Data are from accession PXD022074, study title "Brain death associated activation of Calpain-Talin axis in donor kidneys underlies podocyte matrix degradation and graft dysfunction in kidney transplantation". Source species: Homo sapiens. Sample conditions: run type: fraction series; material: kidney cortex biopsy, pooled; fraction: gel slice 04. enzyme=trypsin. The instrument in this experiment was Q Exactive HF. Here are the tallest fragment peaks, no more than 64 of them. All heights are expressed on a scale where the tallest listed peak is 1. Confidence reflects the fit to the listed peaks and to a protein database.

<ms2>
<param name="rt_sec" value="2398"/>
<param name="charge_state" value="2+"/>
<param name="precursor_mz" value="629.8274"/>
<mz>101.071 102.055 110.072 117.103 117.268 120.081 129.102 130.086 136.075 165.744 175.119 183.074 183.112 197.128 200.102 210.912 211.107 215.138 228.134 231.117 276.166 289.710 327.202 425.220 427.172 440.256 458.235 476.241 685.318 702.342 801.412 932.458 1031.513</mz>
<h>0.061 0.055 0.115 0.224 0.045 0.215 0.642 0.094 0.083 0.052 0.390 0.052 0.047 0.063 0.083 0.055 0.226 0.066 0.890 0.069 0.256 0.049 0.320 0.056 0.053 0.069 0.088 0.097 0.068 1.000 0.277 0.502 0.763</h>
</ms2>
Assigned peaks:
  175.119 y1 +R
  276.166 y2 +T
  476.241 y4 +AE
  702.342 y6 +PE
  801.412 y7 +V
  932.458 y8 +M
  1031.513 y9 +V
  228.134 b2 +VQ
  327.202 b3 +V
  458.235 b4 +M
  685.318 y6-NH3
  211.107 b2-NH3
  197.128 VP internal
  231.117 VM internal
  101.071 Q immonium
  102.055 E immonium
Putative peptide: VQVMVPEAETR [confident]
PTMs: none; Mass error: +1.2 ppm; Matched intensity: 72%; Observed mass: 1257.640 Da